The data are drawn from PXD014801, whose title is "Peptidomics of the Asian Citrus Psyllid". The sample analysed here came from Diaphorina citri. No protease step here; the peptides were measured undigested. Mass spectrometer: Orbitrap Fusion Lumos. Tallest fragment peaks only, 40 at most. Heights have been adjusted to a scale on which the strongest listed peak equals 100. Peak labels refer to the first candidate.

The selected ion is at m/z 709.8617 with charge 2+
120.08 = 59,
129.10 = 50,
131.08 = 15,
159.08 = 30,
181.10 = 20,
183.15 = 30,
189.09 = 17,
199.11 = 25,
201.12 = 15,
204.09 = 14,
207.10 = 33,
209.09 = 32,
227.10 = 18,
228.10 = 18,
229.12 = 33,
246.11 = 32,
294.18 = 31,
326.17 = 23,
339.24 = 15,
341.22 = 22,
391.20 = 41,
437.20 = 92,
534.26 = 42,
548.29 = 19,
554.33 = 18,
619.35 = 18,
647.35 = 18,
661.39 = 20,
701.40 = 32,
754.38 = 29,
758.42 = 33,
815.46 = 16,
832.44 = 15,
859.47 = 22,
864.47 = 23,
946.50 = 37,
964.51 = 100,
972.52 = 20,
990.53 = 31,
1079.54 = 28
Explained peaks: {"207.10": "y2", "754.38": "y8", "964.51": "y10", "1079.54": "y11", "227.10": "b2", "189.09": "y2-H2O", "246.11": "y3-H2O", "946.50": "y10-H2O", "209.09": "b2-H2O", "437.20": "b4-H2O", "534.26": "b5-H2O", "647.35": "b6-H2O", "990.53": "b10-H2O", "199.11": "a2", "131.08": "int(GT-CO)", "159.08": "int(GT)", "201.12": "int(LD-CO)", "229.12": "int(LD)", "326.17": "int(PLD)", "339.24": "int(PLK)", "554.33": "int(PLKGGT)", "120.08": "imm F"}
Call: EPLDPLKGGTFGTS, probability 0.90
PTMs: none
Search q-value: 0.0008
Observed mass: 1417.709 Da
Order taken from the database: E1-P2, P5-L6, K7-G12, T13-S14